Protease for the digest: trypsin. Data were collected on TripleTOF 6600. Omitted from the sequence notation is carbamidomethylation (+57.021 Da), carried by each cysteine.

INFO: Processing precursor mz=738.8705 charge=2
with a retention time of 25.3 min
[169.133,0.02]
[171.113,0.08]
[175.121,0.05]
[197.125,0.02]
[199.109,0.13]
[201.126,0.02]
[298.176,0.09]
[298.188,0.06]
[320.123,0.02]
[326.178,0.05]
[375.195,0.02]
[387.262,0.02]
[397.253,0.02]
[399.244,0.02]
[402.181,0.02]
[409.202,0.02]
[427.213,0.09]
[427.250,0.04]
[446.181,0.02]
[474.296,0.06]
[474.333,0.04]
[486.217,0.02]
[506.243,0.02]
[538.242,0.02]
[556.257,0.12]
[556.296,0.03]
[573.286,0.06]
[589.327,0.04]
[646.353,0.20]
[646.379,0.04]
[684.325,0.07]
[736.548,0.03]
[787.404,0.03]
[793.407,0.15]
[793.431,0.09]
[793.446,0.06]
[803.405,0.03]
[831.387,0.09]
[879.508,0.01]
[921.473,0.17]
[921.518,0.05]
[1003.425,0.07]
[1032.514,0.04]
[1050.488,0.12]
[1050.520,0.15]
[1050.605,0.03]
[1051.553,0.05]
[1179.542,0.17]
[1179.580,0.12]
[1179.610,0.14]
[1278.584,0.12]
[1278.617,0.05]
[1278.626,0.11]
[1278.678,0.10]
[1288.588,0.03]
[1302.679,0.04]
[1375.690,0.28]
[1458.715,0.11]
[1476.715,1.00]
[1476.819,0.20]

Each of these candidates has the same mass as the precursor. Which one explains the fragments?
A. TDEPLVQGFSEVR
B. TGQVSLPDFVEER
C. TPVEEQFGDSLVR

C, namely TPVEEQFGDSLVR. Ion types: b and y; matched: 4 for A, 2 for B and 17 for C.

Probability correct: 0.99
Explained peaks:
* 171.113 = a2
* 175.121 = y1
* 199.109 = b2
* 298.176 = b3
* 320.123 = FGD internal
* 409.202 = b4-H2O
* 427.213 = b4
* 474.296 = y4
* 486.217 = VEEQ internal
* 538.242 = b5-H2O
* 556.257 = b5
* 589.327 = y5
* 646.353 = y6
* 684.325 = b6
* 793.431 = y7
* 831.387 = b7
* 921.473 = y8
* 1003.425 = b9
* 1032.514 = y9-H2O
* 1050.520 = y9
* 1179.580 = y10
* 1278.626 = y11
* 1375.690 = y12